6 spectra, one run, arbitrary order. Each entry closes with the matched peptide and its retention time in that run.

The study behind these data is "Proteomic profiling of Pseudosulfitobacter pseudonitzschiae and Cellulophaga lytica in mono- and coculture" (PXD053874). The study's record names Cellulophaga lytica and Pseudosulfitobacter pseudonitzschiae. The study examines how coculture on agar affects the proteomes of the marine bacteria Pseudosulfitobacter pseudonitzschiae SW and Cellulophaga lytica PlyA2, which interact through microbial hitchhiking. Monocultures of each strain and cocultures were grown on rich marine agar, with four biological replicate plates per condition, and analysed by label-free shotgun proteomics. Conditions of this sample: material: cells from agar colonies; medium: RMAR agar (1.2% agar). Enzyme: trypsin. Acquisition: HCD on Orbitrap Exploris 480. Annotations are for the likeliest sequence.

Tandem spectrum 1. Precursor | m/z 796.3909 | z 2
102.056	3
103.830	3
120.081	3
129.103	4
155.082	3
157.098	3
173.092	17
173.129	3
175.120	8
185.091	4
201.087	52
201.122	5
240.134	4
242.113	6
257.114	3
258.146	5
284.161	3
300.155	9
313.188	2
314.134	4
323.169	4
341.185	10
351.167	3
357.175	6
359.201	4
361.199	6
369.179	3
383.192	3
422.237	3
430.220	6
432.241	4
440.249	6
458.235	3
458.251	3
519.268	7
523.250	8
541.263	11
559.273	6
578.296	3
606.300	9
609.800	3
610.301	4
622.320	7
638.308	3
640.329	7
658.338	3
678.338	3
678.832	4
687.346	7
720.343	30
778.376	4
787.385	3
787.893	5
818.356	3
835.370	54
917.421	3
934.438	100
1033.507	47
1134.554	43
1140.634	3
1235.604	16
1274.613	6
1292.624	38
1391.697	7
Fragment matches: 102.056 = imm(E) | 129.103 = internal VG-CO | 157.098 = internal VG | 173.092 = a2+ | 173.129 = internal TV-CO | 175.120 = y1+ | 201.087 = b2+ | 201.122 = internal TV | 240.134 = internal VGT-H2O | 258.146 = internal VGT | 300.155 = b3+ | 357.175 = b4+ | 361.199 = y2+ | 519.268 = y4+ | 541.263 = b6-H2O+ | 559.273 = b6+ | 606.300 = y5+ | 638.308 = y12-NH3++ | 640.329 = b7-H2O+ | 658.338 = b7+ | 687.346 = y13-H2O++ | 720.343 = y6+ | 787.385 = parent-H2O++ | 787.893 = parent-H2O++ 13C | 835.370 = y7+ | 934.438 = y8+ | 1033.507 = y9+ | 1134.554 = y10+ | 1235.604 = y11+ | 1274.613 = y12-H2O+ | 1292.624 = y12+ | 1391.697 = y13+
Leading candidate: AEVGTTVVDNSSAWR
Est. probability: 0.99
Retention time: 26.0 min

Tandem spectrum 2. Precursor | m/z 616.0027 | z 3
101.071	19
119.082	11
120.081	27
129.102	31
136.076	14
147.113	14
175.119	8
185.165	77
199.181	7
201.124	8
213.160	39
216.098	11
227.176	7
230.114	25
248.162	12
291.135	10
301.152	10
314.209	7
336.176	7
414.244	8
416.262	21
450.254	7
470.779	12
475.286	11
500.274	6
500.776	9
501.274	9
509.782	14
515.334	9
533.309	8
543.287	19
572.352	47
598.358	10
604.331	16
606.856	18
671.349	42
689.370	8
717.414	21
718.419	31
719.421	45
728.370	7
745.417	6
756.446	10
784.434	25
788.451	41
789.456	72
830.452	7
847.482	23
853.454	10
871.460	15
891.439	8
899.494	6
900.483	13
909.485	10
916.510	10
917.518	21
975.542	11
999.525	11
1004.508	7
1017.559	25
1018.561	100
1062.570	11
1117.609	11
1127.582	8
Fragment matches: 101.071 = imm(Q) | 120.081 = imm(F) | 175.119 = y1+ | 336.176 = b6++ | 414.244 = b4+ | 416.262 = y4+ | 515.334 = y5+ | 543.287 = b5+ | 572.352 = y6+ | 671.349 = b6+ | 719.421 = y7+ | 784.434 = b7+ | 830.452 = y8-NH3+ | 847.482 = y8+ | 853.454 = b8-H2O+ | 871.460 = b8+ | 975.542 = y9+ | 999.525 = b9+ | 1062.570 = y10+ | 1127.582 = b10+
Leading candidate: RTVGEQLSQQFGVGLAR
Est. probability: 0.99
Retention time: 30.3 min

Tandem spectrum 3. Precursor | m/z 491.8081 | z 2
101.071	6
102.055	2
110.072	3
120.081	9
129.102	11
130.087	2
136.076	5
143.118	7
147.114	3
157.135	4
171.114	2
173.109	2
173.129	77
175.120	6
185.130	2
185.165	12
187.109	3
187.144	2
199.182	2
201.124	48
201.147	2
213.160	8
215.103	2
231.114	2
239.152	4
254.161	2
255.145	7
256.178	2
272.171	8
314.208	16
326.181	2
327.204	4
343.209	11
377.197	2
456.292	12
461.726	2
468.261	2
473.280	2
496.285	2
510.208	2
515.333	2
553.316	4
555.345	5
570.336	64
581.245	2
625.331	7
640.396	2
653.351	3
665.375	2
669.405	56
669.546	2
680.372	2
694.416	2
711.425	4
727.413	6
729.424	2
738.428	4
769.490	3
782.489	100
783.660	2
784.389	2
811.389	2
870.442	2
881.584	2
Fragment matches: 157.135 = internal LA-CO | 173.129 = a2+ | 175.120 = y1+ | 185.130 = internal LA | 185.165 = internal VL-CO | 201.124 = b2+ | 213.160 = internal VL | 254.161 = y2-H2O+ | 255.145 = y2-NH3+ | 272.171 = y2+ | 314.208 = b3+ | 326.181 = y3-NH3+ | 327.204 = internal LVN | 343.209 = y3+ | 456.292 = y4+ | 570.336 = y5+ | 669.405 = y6+ | 694.416 = b7-NH3+ | 782.489 = y7+
Leading candidate: TVLVNLAPR
Est. probability: 0.99
Retention time: 27.0 min

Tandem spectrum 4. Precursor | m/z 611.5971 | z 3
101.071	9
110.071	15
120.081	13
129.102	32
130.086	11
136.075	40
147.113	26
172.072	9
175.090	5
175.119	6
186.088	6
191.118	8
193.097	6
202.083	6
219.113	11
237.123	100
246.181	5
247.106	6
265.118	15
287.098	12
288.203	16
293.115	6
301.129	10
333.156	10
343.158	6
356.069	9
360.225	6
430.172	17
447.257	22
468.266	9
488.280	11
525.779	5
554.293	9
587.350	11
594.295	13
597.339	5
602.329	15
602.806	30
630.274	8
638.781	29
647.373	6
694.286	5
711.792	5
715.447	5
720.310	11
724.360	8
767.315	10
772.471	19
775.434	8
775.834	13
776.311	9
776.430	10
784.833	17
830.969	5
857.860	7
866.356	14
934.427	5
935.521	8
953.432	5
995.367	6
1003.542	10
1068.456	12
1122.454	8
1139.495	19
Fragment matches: 110.071 = imm(H) | 129.102 = y1-H2O+ | 130.086 = y1-NH3+ | 136.075 = imm(Y) | 147.113 = y1+ | 202.083 = internal SN | 237.123 = a2+ | 246.181 = y2+ | 247.106 = b2-H2O+ | 265.118 = b2+ | 293.115 = internal YE | 301.129 = internal YH | 360.225 = y3+ | 430.172 = internal EYH | 447.257 = y4+ | 630.274 = y11-NH3++ | 638.781 = y11++ | 694.286 = b5+ | 711.792 = y12-NH3++ | 720.310 = y12++ | 724.360 = y6+ | 775.834 = y13-H2O++ | 776.311 = y13-NH3++ | 784.833 = y13++ | 857.860 = y14-NH3++ | 866.356 = y14++ | 953.432 = y8+ | 995.367 = b8+ | 1068.456 = y9+ | 1139.495 = y10+
Leading candidate: TYEYHADDNNYSNVK
Est. probability: 0.99
Retention time: 15.6 min

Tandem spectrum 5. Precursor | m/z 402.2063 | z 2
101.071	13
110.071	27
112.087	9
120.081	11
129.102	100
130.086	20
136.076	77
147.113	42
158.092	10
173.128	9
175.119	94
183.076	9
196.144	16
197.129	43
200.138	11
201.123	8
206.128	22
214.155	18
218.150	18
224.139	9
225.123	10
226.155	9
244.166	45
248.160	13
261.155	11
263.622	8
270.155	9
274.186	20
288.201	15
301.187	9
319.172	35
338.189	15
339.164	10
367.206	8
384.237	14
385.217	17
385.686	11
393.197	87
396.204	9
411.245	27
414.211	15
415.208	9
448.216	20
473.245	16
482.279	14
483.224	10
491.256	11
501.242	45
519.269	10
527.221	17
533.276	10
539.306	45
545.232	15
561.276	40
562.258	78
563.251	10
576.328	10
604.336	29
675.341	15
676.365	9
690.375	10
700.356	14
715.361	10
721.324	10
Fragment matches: 101.071 = a1+ | 112.087 = imm(R-NH3) | 158.092 = y1-NH3+ | 175.119 = y1+ | 214.155 = a2+ | 224.139 = b2-H2O+ | 225.123 = b2-NH3+ | 319.172 = y3+ | 339.164 = b3-NH3+ | 393.197 = parent-H2O++ | 448.216 = y4+ | 545.232 = y5-NH3+ | 562.258 = y5+ | 675.341 = y6+
Leading candidate: QLNEGSR
Est. probability: 0.99
Retention time: 7.9 min

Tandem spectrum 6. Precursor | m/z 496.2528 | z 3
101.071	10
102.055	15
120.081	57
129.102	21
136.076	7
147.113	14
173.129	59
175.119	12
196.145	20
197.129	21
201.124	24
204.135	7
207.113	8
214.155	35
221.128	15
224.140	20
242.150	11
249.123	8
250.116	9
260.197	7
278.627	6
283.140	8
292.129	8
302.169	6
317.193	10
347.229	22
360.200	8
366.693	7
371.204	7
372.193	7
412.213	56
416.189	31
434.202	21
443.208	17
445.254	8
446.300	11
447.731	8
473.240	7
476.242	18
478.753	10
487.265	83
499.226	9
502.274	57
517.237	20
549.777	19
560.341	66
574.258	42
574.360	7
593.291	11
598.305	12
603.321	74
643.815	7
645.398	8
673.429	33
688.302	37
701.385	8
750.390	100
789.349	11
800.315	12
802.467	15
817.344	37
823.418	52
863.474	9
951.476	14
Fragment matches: 101.071 = imm(Q) | 120.081 = imm(F) | 173.129 = a2+ | 175.119 = y1+ | 201.124 = b2+ | 292.129 = internal SFG | 302.169 = b3+ | 360.200 = y3+ | 412.213 = y7++ | 447.731 = y8++ | 476.242 = y9++ | 549.777 = y10++ | 593.291 = b6+ | 598.305 = y5+ | 643.815 = y12++ | 823.418 = y7+ | 951.476 = y9+
Leading candidate: SLTSFGAPQTHGQR
Est. probability: 0.99
Retention time: 17.5 min